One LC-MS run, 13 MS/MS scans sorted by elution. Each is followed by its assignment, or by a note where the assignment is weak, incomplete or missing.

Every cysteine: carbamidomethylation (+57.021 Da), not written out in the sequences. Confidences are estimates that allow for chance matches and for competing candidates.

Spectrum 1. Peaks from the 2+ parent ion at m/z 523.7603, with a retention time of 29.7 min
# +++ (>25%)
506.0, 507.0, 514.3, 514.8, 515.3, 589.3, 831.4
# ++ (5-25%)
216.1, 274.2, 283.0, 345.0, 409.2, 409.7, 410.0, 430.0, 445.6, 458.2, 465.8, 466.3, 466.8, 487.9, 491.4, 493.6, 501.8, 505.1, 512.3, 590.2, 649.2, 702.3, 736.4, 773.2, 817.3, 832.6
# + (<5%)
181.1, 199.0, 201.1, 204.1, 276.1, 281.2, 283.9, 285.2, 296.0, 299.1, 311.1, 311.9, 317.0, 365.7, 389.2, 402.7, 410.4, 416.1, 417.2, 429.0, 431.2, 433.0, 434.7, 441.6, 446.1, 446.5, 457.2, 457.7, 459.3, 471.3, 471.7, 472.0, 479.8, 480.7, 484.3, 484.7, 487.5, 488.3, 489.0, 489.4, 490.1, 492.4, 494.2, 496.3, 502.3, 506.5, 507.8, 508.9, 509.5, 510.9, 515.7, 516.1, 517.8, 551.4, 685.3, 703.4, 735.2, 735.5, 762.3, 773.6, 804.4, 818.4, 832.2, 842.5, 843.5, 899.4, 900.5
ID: SQEIAEDVR [0.99]
PTMs: none
Measured neutral mass: 1045.506 Da
Stretches of unproven order: S1-Q2, A5-E6, V8-R9
Fragment annotation:
- y2+, 274.2
- y3+, 389.2
- y5+, 589.3
- y6+, 702.3
- y7+, 831.4
- b2+, 216.1
- b3+, 345.0
- b4+, 458.2
- y6-NH3+, 685.3
- b2-NH3+, 199.0
- b5-NH3+, 512.3
- precursor-H2O++, 514.8
- b4+ isotope, 459.3
- y5+ isotope, 590.2
- y6+ isotope, 703.4

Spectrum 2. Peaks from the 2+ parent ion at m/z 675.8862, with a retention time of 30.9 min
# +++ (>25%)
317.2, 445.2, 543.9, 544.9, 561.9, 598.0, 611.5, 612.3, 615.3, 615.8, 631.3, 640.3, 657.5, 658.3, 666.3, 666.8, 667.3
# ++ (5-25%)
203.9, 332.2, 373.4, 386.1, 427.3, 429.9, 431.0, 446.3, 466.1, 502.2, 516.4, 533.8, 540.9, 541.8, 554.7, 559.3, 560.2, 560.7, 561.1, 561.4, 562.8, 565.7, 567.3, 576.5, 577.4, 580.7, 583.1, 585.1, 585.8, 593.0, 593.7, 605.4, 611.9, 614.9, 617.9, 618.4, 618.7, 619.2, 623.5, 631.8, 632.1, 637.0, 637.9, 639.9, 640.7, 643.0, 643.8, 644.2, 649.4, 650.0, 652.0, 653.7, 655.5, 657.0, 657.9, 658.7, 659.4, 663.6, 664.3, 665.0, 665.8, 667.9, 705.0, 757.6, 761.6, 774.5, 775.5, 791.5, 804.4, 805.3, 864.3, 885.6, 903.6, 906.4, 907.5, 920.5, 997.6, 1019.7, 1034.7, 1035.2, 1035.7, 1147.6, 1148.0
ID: GVYKETIDIGKK [0.90]
PTMs: none
Measured neutral mass: 1349.758 Da
Stretches of unproven order: G1-V2, T6-I7, G10-K12
Fragment annotation:
- y3+, 332.2
- y4+, 445.2
- y7+, 774.5
- y8+, 903.6
- y9++, 516.4
- y10++, 598.0
- b5+, 577.4
- b7+, 791.5
- b8+, 906.4
- y4-H2O+, 427.3
- y6-H2O+, 655.5
- y8-H2O+, 885.6
- b5-H2O+, 559.3
- b5-NH3+ or y5+, 560.2
- precursor-H2O++, 666.8
- y4+ isotope, 446.3
- b8+ isotope, 907.5

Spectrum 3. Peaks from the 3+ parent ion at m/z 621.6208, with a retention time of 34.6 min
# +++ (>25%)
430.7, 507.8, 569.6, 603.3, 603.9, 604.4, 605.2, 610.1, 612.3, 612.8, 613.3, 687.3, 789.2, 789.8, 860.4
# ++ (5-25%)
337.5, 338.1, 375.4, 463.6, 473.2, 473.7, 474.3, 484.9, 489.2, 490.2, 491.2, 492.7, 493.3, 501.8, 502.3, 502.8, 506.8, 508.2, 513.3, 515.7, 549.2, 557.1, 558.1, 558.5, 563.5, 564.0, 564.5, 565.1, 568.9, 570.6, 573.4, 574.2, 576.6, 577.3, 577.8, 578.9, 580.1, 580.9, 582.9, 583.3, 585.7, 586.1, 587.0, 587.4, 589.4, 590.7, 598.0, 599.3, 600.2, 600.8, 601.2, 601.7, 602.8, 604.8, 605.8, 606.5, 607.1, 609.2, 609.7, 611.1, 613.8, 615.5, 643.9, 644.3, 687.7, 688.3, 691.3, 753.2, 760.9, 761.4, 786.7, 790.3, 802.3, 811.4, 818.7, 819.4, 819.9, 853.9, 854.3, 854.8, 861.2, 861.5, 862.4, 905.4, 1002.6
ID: GVEGFSGGGIGSPM[Oxidation]HQSSR [0.90]
PTMs: oxidation on M14
Measured neutral mass: 1861.841 Da
Stretches of unproven order: G1-V2, I10-P13, M14-R19
Fragment annotation:
- y6+, 761.4
- y10++, 558.5
- y11++, 587.0
- y12++, 615.5
- y13++, 643.9
- y14++, 687.3
- y15++, 760.9
- y15+++, 507.8
- y16++, 789.8
- y17++, 853.9
- b5+, 490.2
- b6+, 577.3
- b8+, 691.3

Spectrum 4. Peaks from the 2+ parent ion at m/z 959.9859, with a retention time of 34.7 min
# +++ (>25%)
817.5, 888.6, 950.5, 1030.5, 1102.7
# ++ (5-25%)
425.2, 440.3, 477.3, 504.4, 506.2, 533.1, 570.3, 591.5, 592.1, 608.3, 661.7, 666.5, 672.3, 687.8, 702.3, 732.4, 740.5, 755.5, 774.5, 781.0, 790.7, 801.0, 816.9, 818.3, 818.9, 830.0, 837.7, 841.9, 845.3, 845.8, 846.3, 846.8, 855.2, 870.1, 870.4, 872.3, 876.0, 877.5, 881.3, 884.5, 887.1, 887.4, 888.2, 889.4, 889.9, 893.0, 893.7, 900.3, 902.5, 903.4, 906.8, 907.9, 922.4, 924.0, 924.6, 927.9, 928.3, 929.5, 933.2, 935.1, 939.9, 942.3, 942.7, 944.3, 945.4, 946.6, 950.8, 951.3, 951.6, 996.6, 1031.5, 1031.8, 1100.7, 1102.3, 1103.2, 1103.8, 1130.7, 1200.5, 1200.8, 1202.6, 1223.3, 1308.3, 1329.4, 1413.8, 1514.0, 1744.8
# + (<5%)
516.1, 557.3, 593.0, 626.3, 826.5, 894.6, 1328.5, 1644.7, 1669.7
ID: FKTVNEAVAAAPENSNTR [0.99]
PTMs: none
Measured neutral mass: 1917.957 Da
Stretches of unproven order: F1-E6, A7-V8, P12-E13, S15-T17
Fragment annotation:
- y4+, 477.3
- y7+, 817.5
- y8+, 888.6
- y10+, 1030.5
- y12+, 1200.5
- b11+, 1102.7
- b13+, 1328.5
- b17+, 1744.8
- y8-H2O+, 870.4
- b8-NH3+, 872.3
- y5+ or b12-H2O++, 591.5
- precursor-H2O++, 950.8
- y7+ isotope, 818.3

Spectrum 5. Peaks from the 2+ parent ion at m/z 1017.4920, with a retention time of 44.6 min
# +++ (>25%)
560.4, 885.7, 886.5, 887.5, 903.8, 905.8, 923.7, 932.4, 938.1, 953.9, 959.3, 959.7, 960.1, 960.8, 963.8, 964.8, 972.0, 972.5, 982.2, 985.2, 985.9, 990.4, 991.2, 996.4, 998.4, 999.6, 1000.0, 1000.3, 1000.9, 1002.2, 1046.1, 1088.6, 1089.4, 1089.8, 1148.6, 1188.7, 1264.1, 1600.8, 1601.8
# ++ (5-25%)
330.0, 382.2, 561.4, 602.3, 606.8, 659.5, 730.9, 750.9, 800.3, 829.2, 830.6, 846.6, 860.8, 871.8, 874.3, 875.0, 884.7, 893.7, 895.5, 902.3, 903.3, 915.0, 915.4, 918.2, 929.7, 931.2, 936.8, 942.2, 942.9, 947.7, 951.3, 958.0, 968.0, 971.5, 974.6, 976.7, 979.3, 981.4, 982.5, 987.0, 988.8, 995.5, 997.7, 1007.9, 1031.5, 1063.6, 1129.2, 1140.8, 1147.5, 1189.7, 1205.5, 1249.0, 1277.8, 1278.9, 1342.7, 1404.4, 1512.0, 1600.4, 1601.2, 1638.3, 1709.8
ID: GQTM[Oxidation]PDSLVSDPETATVAAK [0.90]
PTMs: oxidation on M4
Measured neutral mass: 2032.969 Da
Stretches of unproven order: G1-M4, P5-L8, S10-D11, P12-T14, A15-K20
Fragment annotation:
- y6+, 560.4
- y9+, 887.5
- y11+, 1089.4
- y12+, 1188.7
- y16+, 1600.8
- b8+, 846.6
- b11+, 1147.5
- b8-NH3+, 829.2
- y12+ isotope, 1189.7

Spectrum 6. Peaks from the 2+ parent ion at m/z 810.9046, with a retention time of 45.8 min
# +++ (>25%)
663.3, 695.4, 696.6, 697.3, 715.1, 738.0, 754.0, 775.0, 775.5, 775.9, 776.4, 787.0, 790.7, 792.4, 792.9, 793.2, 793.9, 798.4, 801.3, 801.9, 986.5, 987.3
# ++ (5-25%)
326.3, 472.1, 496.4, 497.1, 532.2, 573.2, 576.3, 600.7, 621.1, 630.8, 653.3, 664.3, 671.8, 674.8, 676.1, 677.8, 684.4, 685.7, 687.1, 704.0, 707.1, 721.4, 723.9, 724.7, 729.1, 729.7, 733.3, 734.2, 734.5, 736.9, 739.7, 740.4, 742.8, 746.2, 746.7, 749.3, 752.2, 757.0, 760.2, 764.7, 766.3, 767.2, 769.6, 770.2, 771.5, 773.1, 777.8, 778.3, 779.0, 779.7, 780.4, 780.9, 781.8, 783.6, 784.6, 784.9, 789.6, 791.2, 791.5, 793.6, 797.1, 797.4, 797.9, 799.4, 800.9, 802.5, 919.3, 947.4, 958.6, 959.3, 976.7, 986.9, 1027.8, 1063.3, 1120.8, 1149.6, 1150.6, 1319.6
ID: SSLLATENAASCLQR [0.99]
PTMs: only the fixed ones
Measured neutral mass: 1619.795 Da
Stretches of unproven order: S1-A5, N8-A10, C12-R15
Fragment annotation:
- y4+, 576.3
- y5+, 663.3
- y8+, 919.3
- y10+, 1149.6
- b5+, 472.1
- b6+, 573.2
- b10+, 958.6
- b7-H2O+, 684.4
- b8-H2O+, 798.4
- precursor-H2O++, 801.9
- y5+ isotope, 664.3

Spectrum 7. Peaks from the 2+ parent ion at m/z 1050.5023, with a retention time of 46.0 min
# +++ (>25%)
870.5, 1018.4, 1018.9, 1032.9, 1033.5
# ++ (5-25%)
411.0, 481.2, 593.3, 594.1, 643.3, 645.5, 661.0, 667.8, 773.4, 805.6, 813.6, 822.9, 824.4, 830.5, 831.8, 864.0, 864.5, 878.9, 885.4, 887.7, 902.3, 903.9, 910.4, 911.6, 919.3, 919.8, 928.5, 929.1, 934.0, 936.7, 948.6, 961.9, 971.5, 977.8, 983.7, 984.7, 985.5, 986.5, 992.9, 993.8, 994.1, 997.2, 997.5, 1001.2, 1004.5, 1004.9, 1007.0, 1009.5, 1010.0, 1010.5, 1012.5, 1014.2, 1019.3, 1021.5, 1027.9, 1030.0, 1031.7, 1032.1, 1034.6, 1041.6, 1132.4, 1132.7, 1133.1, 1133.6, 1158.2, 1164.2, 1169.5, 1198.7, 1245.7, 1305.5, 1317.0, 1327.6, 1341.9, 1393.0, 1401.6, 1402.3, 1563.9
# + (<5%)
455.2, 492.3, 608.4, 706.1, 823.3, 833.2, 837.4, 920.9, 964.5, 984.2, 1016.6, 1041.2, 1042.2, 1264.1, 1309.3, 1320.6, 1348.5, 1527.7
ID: LMEYGNM[Oxidation]LVMEQENVKR [0.99]
PTMs: oxidation on M7
Measured neutral mass: 2098.990 Da
Stretches of unproven order: M2-E3, N6-M7, E13-R17
Fragment annotation:
- y5+, 645.5
- y6+, 773.4
- y7+, 902.3
- y8+, 1033.5
- y9+, 1132.7
- y10+, 1245.7
- y13+, 1563.9
- y14++, 864.0
- y16++, 994.1
- b5+, 594.1
- b11+, 1327.6
- y7-NH3+, 885.4
- b7-H2O+, 837.4
- y8+ isotope, 1034.6

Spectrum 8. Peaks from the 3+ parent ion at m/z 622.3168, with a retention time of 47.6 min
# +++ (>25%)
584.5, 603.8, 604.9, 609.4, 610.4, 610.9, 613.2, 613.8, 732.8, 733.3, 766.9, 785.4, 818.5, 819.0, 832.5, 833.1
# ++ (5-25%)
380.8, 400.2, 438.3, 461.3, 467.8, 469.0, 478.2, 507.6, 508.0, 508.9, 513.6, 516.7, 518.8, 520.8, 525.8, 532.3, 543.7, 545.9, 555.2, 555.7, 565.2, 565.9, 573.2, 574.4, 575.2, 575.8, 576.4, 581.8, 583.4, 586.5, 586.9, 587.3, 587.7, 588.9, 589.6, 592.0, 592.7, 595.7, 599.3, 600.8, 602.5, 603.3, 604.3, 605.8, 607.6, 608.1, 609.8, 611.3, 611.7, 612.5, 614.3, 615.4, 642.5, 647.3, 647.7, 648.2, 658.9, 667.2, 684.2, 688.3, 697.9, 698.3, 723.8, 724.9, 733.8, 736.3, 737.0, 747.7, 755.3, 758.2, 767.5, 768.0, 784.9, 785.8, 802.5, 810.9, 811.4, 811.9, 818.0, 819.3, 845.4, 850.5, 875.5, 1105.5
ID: NSMSEKLAEDIDSAVKK [0.90]
PTMs: none
Measured neutral mass: 1863.929 Da
Stretches of unproven order: S4-E9, S13-K17
Fragment annotation:
- y5+, 532.3
- y6+, 647.3
- y8+, 875.5
- y8++, 438.3
- y14++, 766.9
- y15++, 832.5
- y16+++, 584.5
- b10+, 1105.5
- b11++, 609.8

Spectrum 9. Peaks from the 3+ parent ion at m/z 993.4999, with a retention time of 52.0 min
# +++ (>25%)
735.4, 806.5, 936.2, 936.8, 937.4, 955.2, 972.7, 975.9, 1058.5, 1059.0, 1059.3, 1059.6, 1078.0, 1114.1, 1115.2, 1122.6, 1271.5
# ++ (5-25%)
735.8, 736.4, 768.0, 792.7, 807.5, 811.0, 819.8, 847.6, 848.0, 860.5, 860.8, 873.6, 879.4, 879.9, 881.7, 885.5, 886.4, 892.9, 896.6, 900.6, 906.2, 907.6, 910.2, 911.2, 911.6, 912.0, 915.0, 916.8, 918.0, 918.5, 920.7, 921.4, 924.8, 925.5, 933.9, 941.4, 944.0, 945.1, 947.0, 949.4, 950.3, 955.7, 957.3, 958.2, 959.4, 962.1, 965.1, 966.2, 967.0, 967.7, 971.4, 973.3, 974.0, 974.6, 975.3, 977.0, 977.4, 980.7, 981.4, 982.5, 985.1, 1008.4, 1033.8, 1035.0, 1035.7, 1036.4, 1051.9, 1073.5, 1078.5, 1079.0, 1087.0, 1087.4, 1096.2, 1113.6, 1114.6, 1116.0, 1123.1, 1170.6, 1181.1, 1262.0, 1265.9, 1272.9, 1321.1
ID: FATETAELPAQEGERVTIASAAPSNVYR [0.90]
PTMs: none
Measured neutral mass: 2977.478 Da
Stretches of unproven order: F1-E4, T5-L8, P9-A10, Q11-I18, A19-A21, P23-R28
Fragment annotation:
- y6+, 735.4
- y7+, 806.5
- y18++, 974.6
- y20++, 1058.5
- y24++, 1265.9
- b18++, 972.7
- b22++, 1122.6
- b25++ or b12-NH3+, 1271.5
- y7+ isotope, 807.5

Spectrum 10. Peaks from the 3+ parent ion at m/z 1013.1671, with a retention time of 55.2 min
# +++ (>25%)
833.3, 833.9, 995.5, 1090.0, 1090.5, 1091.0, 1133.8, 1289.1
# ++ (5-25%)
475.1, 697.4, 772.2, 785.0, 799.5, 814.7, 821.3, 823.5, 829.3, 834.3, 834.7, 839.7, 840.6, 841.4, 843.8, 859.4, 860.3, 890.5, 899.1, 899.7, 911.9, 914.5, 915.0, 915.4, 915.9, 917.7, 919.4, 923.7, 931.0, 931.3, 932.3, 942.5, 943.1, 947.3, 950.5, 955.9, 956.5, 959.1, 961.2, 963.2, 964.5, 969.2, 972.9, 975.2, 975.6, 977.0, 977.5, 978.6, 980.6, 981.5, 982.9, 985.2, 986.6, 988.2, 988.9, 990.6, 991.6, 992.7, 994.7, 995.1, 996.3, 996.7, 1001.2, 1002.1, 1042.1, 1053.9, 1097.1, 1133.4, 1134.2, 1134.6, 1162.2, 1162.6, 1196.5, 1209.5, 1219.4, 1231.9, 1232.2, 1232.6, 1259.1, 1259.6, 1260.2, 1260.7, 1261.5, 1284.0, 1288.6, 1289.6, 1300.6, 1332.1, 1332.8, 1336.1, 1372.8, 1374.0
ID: GMVSSGGPVSPGPVYPGGRPGAGGLMPGMPGTR [0.99]
PTMs: none
Measured neutral mass: 3036.479 Da
Stretches of unproven order: G1-V3, P8-V9, G12-P13, G17-A22, G23-M26, P27-R33
Fragment annotation:
- y17++, 785.0
- y18++, 833.3
- y19++, 915.0
- y20++, 964.5
- y23++, 1090.5
- y24++, 1133.8
- y26++, 1231.9
- y27++, 1260.2
- y27+++, 840.6
- y28++, 1288.6
- y29++, 1332.1
- y30+++, 917.7
- b9+, 772.2
- b10+, 859.4
- b11+, 956.5
- b14+, 1209.5
- b22++, 982.9
- b26++, 1162.2
- y7-H2O+, 697.4
- b12-H2O+, 995.5
- b15+ or b31-H2O++, 1372.8

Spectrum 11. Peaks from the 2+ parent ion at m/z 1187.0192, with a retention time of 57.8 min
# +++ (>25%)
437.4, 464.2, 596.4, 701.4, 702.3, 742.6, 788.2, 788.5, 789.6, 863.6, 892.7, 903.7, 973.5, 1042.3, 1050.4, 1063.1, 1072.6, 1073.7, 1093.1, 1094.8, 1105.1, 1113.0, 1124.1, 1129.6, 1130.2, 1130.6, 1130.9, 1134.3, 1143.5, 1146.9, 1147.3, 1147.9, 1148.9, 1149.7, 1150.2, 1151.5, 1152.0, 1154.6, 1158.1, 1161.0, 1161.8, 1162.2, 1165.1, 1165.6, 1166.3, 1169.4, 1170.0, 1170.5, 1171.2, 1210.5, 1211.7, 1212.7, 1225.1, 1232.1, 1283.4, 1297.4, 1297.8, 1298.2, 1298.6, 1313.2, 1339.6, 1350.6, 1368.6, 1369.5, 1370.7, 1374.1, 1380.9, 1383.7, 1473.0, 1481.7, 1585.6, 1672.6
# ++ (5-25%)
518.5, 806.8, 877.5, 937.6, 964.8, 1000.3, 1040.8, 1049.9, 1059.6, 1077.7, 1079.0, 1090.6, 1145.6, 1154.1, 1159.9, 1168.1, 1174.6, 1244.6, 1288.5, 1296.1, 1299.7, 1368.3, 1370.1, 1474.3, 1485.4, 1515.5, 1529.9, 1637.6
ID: LISDCSSEIASCFDSPSDNLR [0.99]
PTMs: only the fixed ones
Measured neutral mass: 2372.024 Da
Stretches of unproven order: L1-E8, F13-D14, P16-R21
Fragment annotation:
- y6+, 701.4
- y7+, 788.2
- y9+, 1050.4
- y10+, 1210.5
- y11+, 1297.8
- y12+, 1368.6
- y13+, 1481.7
- b14+, 1585.6
- b15+, 1672.6
- b11-H2O+, 1145.6
- y6+ isotope, 702.3
- y12+ isotope, 1369.5

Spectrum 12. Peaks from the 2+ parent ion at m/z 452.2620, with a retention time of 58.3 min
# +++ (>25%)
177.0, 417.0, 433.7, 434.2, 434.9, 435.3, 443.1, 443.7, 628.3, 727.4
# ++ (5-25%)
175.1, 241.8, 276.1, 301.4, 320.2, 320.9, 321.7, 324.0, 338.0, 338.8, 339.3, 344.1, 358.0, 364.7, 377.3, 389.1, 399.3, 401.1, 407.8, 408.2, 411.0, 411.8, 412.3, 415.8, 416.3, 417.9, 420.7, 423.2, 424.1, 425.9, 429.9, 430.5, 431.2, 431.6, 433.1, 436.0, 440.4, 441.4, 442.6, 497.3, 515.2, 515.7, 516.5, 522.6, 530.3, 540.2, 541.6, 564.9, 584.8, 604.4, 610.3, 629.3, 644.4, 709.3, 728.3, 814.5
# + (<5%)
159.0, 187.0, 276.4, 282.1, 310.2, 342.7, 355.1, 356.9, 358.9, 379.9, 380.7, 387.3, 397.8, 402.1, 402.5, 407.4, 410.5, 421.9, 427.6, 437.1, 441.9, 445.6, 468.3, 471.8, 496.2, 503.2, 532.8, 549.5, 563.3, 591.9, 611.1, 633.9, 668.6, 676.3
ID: VSITNIVSA [0.99]
PTMs: none
Measured neutral mass: 902.509 Da
Stretches of unproven order: V1-S2, I3-T4, S8-A9
Fragment annotation:
- y2+, 177.0
- y3+, 276.1
- y4+, 389.1
- y5+, 503.2
- b2+, 187.0
- b4+, 401.1
- b5+, 515.2
- b6+, 628.3
- b7+, 727.4
- b3-H2O+, 282.1
- b5-H2O+, 497.3
- b6-H2O+, 610.3
- b7-H2O+, 709.3
- precursor-H2O++, 443.1
- b6-H2O+ isotope, 611.1
- b6+ isotope, 629.3
- b7+ isotope, 728.3

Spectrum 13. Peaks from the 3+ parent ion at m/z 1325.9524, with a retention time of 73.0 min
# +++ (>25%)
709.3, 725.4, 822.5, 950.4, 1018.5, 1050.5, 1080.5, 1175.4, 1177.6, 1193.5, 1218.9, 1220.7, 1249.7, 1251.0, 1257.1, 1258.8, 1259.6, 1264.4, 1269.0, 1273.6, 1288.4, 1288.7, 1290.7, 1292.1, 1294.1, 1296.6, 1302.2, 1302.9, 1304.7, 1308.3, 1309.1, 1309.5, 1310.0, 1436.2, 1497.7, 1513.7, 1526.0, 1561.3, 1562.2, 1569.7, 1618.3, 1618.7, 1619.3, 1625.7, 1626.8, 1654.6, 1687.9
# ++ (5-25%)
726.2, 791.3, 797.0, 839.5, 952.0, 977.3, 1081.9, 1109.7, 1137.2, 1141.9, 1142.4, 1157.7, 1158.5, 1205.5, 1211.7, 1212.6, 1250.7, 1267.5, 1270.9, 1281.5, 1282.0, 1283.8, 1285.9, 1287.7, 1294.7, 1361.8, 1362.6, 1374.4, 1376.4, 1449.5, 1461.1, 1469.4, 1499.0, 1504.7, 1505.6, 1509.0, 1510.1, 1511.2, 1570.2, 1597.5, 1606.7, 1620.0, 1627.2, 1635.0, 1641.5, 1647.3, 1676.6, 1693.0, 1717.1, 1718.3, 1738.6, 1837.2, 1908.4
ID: M[Oxidation]GGTTQYTVNNQMVNATLM[Oxidation]NIADNPTNVQLPGMYNK [0.45]; alternatively MGGTTQYTVNNQM[Oxidation]VNATLM[Oxidation]NIADNPTNVQLPGMYNK [0.25]; alternatively M[Oxidation]GGTTQYTVNNQM[Oxidation]VNATLMNIADNPTNVQLPGMYNK [0.15]
Localization is not certain.
Measured neutral mass: 3974.835 Da
Fragment annotation, taking the likeliest candidate:
- y6+, 709.3
- y7+, 822.5
- y8+, 950.4
- y11+, 1264.4
- y12+, 1361.8
- y18++, 1018.5
- y23++, 1267.5
- y27++, 1511.2
- y30++, 1693.0
- b22++, 1193.5
- b23++, 1251.0
- b24++, 1308.3
- b28++ or a14+, 1513.7

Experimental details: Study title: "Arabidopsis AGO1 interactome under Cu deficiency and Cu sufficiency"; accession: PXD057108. Sample origin: Arabidopsis thaliana. Sample conditions: strain: Col-0; material: seedlings; time: 12 days growth; extract: Strep-Tactin affinity purification of TST-AGO1 complexes. Enzyme: trypsin. MS instrument: Orbitrap Fusion | fragmentation: CID. Fragment tolerance: 0.5 m/z.